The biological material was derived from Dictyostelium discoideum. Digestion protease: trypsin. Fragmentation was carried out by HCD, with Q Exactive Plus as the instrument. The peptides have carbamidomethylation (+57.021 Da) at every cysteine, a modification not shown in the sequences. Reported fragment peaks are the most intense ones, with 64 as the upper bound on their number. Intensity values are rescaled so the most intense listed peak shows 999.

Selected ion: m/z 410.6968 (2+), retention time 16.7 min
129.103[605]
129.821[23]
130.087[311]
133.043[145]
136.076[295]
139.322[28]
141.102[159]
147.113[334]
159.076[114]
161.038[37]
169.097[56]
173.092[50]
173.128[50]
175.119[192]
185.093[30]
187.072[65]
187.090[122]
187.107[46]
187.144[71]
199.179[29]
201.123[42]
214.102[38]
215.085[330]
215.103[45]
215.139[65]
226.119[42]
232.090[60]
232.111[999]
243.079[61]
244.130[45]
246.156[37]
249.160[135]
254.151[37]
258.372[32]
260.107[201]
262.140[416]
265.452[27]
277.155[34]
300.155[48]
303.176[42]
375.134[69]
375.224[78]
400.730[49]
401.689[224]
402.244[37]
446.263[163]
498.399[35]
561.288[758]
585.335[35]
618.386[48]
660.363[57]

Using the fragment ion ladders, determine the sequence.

Precursor neutral mass is 819.379 Da (m/z 410.6968, charge state 2+).

y series, C-terminal end first, starting from the mass of water plus a proton (19.018):
y1 147.113: +128.095 = K
y2 262.140: +115.027 = D
y3 375.224: +113.084 = L/I
y4 446.263: +71.039 = A
y5 561.288: +115.025 = D
y6 660.363: +99.075 = V
Remainder from the last y ion to MH+: 160.02 = C(+57.02)

Beginning at a proton (1.007), read the b ions from the N-terminus:
b2 260.107: +259.100 = a gap (could be C(+57.02) + V, or M + Q, in either order)
b3 375.134: +115.027 = D

The match is the peptide CVDALDK. Its calculated mass is 819.380 Da. Caveat: nothing in these steps tells L from I.

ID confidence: 0.99
Labelled peaks: 232.111 [a2], 561.288 [y5], 129.103 [y1-H2O], 262.140 [y2], 147.113 [y1], 130.087 [y1-NH3], 401.689 [prec-H2O 2+], 260.107 [b2], 446.263 [y4], 133.043 [a1], 159.076 [internal DA-CO], 375.224 [y3], 375.134 [b3], 187.072 [internal DA], 660.363 [y6], 300.155 [internal DAL], 187.107 [internal VD-CO], 244.130 [y2-H2O], 215.103 [internal VD]